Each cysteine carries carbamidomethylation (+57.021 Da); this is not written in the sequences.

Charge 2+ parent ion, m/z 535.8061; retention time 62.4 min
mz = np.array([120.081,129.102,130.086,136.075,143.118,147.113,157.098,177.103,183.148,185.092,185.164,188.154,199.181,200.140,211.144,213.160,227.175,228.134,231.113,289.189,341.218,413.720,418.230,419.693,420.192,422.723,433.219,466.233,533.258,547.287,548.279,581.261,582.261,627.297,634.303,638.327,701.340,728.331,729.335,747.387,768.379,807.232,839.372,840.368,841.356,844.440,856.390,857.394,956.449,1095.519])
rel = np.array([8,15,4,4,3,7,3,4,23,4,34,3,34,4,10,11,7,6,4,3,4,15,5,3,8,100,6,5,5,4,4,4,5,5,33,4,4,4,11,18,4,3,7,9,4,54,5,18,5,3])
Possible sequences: {"LLPLTDEAAK": "very strong, 99%"}
Modified residues: none
Chemical formula: C48H83N11O16
Calculated mass: 1069.6019 Da
Precursor error: -4.0 ppm
Intensity explained: 62%
Bond coverage: 7 of 9
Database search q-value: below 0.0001
Precursor neutral mass: 1069.598 Da
Order not fixed by the main ion series: none
Annotation:
y1 147.113
y3 289.189
y4 418.230
y5 533.258
y6 634.303
y7 747.387
y8 844.440
y8 2+ 422.723
b2 227.175
y1-H2O 129.102
y1-NH3 130.086
y2-H2O 200.140
y8-H2O 2+ 413.720
a2 199.181
LP-CO internal 183.148
LP internal 211.144
PLTDEA internal 627.297
Probably mixed in: LVQFDTSMK (2+), giving b2 213.160, b3 341.218, y4 466.233, y5 581.261, y6 728.331, y7 856.390

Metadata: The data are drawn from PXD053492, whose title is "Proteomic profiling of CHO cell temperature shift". The biological material was derived from Cricetulus griseus. The study asks how lowering culture temperature changes the proteome of a monoclonal antibody-producing CHO-K1 cell line. Shake-flask cultures were grown at 37 °C, and after 48 h some flasks were shifted to 31 °C while the others stayed at 37 °C. Cells were sampled for label-free LC-MS/MS proteomics. Experimental condition: strain: CHO-K1 (monoclonal antibody producing); material: cells; medium: SFM-II; treatment: 37 °C (no shift). The sample was digested using trypsin. Measured on Orbitrap Eclipse (HCD).